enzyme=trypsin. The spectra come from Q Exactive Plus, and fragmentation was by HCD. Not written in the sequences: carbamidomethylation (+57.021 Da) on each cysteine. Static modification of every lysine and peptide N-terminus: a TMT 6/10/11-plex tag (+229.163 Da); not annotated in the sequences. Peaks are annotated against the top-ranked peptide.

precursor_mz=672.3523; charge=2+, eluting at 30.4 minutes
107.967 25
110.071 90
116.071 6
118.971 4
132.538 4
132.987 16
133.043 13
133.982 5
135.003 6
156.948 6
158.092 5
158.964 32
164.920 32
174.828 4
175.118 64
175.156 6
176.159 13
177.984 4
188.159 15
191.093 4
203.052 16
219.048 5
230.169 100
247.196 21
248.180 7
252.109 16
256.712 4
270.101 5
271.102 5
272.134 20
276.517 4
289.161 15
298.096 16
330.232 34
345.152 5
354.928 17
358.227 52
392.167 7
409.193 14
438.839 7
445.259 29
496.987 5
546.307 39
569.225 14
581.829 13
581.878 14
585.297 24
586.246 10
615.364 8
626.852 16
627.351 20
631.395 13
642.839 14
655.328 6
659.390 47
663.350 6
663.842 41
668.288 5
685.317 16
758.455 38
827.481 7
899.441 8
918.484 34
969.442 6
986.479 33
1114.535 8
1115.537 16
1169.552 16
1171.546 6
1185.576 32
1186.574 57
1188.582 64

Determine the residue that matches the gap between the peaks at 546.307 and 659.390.
Observed difference: 113.083. Matching residue: leucine or isoleucine (L/I). Residue mass: 113.084.

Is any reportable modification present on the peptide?
No, none to report.

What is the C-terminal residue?
Arginine, R.

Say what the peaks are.
230.17 -> tag ion; 110.07 -> Imm-H; 175.12 -> y1; 358.23 -> b1; 659.39 -> b4; 663.84 -> parent-NH3^2; 546.31 -> b3; 758.46 -> b5; 330.23 -> a1; 918.48 -> b6; 986.48 -> y8; 445.26 -> b2; 585.30 -> b8^2; 272.13 -> y2-NH3; 298.10 -> internal-CH; 685.32 -> y5; 252.11 -> internal-HN; 289.16 -> y2; 409.19 -> y3-NH3; 569.23 -> y4-NH3; 631.40 -> a4; 133.04 -> Imm-C(cam); 586.25 -> y4; 899.44 -> y7; 969.44 -> y8-NH3; 663.35 -> parent-H2O^2; 158.09 -> y1-NH3; 668.29 -> y5-NH3; 270.10 -> internal-CH-CO

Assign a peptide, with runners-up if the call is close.
- QSTIVCHNR | near certain, 99%

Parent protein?
DNA damage-binding protein 1 (Ddb1, Q3U1J4), residues 255 to 263.